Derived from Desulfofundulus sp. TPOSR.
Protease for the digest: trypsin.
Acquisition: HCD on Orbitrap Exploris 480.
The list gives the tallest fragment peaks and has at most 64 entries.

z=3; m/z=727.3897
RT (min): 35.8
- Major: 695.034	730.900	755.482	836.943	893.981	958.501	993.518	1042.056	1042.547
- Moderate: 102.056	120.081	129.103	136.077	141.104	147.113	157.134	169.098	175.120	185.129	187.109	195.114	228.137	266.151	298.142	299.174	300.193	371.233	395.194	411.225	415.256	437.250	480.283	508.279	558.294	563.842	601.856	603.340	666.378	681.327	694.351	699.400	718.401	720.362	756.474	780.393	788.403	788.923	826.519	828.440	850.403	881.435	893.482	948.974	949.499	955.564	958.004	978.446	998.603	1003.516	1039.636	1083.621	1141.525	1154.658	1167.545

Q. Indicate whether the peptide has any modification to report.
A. No reportable modification.

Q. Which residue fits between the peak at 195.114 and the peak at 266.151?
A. The spacing of 71.037 matches alanine (A), whose residue mass is 71.037.

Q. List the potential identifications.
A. PPAELPDEEYPLILNTGRR (99%)

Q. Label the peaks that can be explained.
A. y1 at 175.120; y5 at 603.340; y7(2+) at 415.256; y9 at 1039.636; y10(2+) at 601.856; y11(2+) at 666.378; y12(2+) at 730.900; y14(2+) at 836.943; y15(2+) at 893.482; y16(2+) at 958.004; y17(2+) at 993.518; y18(2+) at 1042.056; y18(3+) at 695.034; b2 at 195.114; b3 at 266.151; b4 at 395.194; b5 at 508.279; b7 at 720.362; b9 at 978.446; b18(2+) at 1003.516; y6-NH3 at 699.400; y16-NH3(2+) at 949.499; a5 at 480.283; int. PA-CO at 141.104; int. PA at 169.098; int. LN at 228.137; int. PAE at 298.142; int. PAEL at 411.225; immonium E at 102.056; immonium Y at 136.077; y15(2+) isotope at 893.981; y16(2+) isotope at 958.501